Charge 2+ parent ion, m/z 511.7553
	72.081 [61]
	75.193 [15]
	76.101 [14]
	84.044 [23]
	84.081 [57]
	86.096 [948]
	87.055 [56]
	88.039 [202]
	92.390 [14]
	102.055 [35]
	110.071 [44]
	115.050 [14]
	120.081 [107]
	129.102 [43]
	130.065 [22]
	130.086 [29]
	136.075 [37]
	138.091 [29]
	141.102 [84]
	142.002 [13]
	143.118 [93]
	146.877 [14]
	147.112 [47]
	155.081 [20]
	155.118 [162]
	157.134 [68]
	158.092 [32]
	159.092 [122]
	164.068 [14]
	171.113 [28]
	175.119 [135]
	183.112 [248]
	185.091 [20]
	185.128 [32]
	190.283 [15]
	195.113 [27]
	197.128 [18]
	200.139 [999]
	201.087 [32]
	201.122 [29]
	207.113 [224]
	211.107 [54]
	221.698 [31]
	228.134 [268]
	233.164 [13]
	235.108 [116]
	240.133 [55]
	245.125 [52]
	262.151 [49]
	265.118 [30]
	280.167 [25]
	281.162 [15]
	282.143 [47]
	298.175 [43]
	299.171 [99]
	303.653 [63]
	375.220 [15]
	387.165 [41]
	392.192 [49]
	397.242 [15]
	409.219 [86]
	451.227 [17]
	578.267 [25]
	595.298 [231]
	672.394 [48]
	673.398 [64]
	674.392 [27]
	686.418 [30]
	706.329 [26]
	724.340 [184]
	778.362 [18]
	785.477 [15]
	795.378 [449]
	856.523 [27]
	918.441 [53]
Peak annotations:
175.119 → y1+ +R
262.151 → y2+ +S
409.219 → y3+ +F
595.298 → y4+ +W
724.340 → y5+ +E
795.378 → y6+ +A
228.134 → b2+ +NL
299.171 → b3+ +A
158.092 → y1-NH3+
245.125 → y2-NH3+
392.192 → y3-NH3+
578.267 → y4-NH3+
706.329 → y5-H2O+
211.107 → b2-NH3+
281.162 → b3-H2O+
282.143 → b3-NH3+
87.055 → a1+
200.139 → a2+
157.134 → int LA-CO
185.128 → int LA
201.087 → int AE
207.113 → int FS-CO
235.108 → int FS
387.165 → int AEW
84.044 → imm. E-H2O
86.096 → imm. L/I
102.055 → imm. E
120.081 → imm. F
159.092 → imm. W
Top hit: NLAEWFSR
ID confidence: very high
Mods: none; Formula: C47H67N13O13; Theoretical neutral mass: 1021.4981 Da; Intensity explained: 70%; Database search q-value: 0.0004

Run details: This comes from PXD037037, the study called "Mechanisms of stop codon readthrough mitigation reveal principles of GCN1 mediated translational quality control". Species listed for the study: Caenorhabditis elegans and Homo sapiens. The proteins had been digested by trypsin. The instrument in this experiment was Q Exactive HF; ions were fragmented by HCD.